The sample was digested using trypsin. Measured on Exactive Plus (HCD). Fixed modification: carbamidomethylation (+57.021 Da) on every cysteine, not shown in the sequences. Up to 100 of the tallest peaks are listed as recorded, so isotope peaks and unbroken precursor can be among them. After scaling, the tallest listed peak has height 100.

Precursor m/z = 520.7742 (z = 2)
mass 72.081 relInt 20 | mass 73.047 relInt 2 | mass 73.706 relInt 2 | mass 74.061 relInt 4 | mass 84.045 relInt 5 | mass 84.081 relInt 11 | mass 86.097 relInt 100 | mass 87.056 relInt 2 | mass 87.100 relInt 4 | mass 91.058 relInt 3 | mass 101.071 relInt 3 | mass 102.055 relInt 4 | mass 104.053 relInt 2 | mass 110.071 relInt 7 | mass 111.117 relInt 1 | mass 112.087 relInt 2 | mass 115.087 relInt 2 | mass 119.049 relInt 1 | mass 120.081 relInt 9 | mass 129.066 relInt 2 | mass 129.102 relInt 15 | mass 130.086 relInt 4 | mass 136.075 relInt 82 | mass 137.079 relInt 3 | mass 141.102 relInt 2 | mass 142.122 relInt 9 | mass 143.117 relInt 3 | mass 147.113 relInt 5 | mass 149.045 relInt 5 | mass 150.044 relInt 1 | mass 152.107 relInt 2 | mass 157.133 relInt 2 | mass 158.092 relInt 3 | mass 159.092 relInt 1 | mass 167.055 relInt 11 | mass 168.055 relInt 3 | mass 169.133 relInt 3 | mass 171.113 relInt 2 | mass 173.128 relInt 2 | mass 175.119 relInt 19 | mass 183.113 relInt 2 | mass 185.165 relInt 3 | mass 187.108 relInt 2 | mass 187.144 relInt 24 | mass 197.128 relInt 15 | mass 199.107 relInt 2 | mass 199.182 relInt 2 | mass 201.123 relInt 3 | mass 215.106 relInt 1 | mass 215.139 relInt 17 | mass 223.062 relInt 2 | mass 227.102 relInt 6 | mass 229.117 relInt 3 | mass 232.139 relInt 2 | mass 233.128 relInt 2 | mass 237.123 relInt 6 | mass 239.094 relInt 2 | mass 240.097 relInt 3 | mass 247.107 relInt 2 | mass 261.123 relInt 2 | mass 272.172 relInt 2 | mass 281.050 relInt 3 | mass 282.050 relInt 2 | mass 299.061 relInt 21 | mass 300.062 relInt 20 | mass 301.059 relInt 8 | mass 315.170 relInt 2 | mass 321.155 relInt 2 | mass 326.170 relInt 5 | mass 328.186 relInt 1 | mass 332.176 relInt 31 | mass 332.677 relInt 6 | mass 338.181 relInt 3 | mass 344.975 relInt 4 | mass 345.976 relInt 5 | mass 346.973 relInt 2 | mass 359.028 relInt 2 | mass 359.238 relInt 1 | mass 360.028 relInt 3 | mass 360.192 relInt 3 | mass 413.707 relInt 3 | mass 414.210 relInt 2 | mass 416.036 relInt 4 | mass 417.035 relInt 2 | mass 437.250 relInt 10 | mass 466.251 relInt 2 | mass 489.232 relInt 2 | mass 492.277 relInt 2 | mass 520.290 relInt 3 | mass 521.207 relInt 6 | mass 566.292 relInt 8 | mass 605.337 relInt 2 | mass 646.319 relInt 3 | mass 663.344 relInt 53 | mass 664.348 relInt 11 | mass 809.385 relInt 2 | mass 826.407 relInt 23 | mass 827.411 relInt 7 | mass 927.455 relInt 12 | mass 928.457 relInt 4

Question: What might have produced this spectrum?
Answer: {"ITYPEVYR": "99%"}

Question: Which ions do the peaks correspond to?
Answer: 72.081: Imm-V, 74.061: Imm-T, 84.045: Imm-E-H2O, 86.097: Imm-L/I, 87.100: Imm-L/I isotope, 102.055: Imm-E, 112.087: Imm-R-NH3, 136.075: Imm-Y, 137.079: Imm-Y isotope, 158.092: y1-NH3, 175.119: y1, 187.144: a2, 197.128: b2-H2O, 199.107: int(PE-CO), 201.123: int(EV-CO), 215.139: b2, 227.102: int(PE), 229.117: int(EV), 233.128: int(YP-CO), 261.123: int(YP), 321.155: y2-NH3, 326.170: int(PEV), 332.176: y5 2+, 332.677: y5 2+ isotope, 338.181: y2, 360.192: b3-H2O, 413.707: y6 2+, 414.210: y6 2+ isotope, 437.250: y3, 489.232: int(YPEV), 566.292: y4, 646.319: y5-NH3, 663.344: y5, 664.348: y5 isotope, 809.385: y6-NH3, 826.407: y6, 827.411: y6 isotope, 927.455: y7, 928.457: y7 isotope

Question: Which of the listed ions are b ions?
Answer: b2.

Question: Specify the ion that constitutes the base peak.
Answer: The ion observed at m/z 86.097 is Imm-L/I. It represents the immonium ion of leucine or isoleucine.

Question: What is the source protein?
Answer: Homoserine dehydrogenase (Moth_1307, Q2RIW9), residues 219 to 226 (shared; other genes: 1).